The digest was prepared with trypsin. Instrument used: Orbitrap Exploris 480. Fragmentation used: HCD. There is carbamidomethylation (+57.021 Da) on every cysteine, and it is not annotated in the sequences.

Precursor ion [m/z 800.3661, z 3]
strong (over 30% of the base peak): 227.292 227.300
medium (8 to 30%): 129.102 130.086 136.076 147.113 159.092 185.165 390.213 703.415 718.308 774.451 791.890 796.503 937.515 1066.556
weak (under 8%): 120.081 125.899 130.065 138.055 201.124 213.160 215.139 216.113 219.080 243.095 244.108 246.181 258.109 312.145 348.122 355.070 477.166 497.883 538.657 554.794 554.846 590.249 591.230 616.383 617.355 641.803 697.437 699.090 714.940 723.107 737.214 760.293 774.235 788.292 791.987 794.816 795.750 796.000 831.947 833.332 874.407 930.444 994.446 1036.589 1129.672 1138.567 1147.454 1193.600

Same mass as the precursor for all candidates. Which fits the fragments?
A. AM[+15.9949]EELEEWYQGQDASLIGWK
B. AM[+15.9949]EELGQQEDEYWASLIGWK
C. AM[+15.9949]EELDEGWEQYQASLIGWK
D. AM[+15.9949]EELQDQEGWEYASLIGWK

Answer: D
Matched ions (b and y): 9 for A, 10 for B, 9 for C and 14 for D.

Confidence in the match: 99%
Annotation: 147.113 -> y1; 390.213 -> y3; 616.383 -> y5; 703.415 -> y6; 774.451 -> y7; 937.515 -> y8; 1066.556 -> y9; 219.080 -> b2; 348.122 -> b3; 477.166 -> b4; 590.249 -> b5; 718.308 -> b6; 833.332 -> b7; 1147.454 -> b10; 129.102 -> y1-H2O; 130.086 -> y1-NH3; 136.076 -> imm. Y; 159.092 -> imm. W